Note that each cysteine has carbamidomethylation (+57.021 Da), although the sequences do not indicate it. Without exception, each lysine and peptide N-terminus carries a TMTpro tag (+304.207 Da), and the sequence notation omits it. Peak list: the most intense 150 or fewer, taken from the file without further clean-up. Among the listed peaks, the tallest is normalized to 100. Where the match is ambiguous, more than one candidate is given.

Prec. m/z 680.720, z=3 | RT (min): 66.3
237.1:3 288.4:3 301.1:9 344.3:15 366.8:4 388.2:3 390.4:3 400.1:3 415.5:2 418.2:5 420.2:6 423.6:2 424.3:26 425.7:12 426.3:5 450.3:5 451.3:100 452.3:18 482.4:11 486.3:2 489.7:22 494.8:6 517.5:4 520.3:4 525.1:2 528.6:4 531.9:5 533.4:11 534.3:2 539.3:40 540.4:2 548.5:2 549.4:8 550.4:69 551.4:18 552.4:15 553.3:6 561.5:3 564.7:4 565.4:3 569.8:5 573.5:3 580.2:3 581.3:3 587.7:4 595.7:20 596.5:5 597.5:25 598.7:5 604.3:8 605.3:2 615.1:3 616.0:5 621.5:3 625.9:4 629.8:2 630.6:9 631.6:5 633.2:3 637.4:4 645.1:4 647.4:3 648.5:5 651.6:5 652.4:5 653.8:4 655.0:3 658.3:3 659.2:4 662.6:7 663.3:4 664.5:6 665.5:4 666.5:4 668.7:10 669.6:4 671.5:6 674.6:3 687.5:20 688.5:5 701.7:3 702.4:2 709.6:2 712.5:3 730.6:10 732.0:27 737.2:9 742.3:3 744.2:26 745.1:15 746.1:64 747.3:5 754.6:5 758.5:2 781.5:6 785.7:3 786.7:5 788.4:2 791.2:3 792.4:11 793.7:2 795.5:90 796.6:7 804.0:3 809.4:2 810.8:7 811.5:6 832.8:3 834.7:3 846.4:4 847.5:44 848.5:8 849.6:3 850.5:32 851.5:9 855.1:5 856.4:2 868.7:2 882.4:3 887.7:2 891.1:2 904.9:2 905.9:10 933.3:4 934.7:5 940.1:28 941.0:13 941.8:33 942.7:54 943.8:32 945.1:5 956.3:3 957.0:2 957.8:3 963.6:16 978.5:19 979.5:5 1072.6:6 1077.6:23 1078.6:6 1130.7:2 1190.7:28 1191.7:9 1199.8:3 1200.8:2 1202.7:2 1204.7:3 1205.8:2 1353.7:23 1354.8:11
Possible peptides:
  DIAQDMVLYHVK 0.99
Modified residues: only the fixed ones
Matched intensity: 54%
Bond coverage: 10 of 11
Protein: Rod cGMP-specific 3',5'-cyclic phosphodiesterase subunit beta (PDE6B, P35913)
Neutral mass: 2039.138 Da
Residues the ladder does not order: Q4-D5
Peaks accounted for: y3++ = 344.3; b1+ = 420.2; b5++ = 424.3; y1+ = 451.3; y1+ isotope = 452.3; y5++ = 482.4; b6++ = 489.7; b2+ = 533.4; b2+ isotope = 534.3; b7++ = 539.3; y2+ = 550.4; y2+ isotope = 551.4; b8++ = 595.7; y7++ = 597.5; b3+ = 604.3; b3+ isotope = 605.3; y3+ = 687.5; y3+ isotope = 688.5; b10++ = 746.1; b11++ = 795.5; b5+ = 847.5; b5+ isotope = 848.5; y4+ = 850.5; y4+ isotope = 851.5; y5+ = 963.6; b6+ = 978.5; b6+ isotope = 979.5; b7+ = 1077.6; b7+ isotope = 1078.6; b8+ = 1190.7; b8+ isotope = 1191.7; b9+ = 1353.7; b9+ isotope = 1354.8

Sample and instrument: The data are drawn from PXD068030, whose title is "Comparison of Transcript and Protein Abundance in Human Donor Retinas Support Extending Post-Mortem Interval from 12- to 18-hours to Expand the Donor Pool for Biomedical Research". Species sampled: Homo sapiens. Sample conditions: material: retina (macular punch inferior to fovea); mixed in multiplex: post-mortem interval 12 h and 18 h, 7 donors; fraction: high pH fraction 29% acetonitrile. Protein cleavage by trypsin. MS/MS on Orbitrap Eclipse, fragmentation by CID. Fragment masses are of low resolution, good to about 0.5 m/z.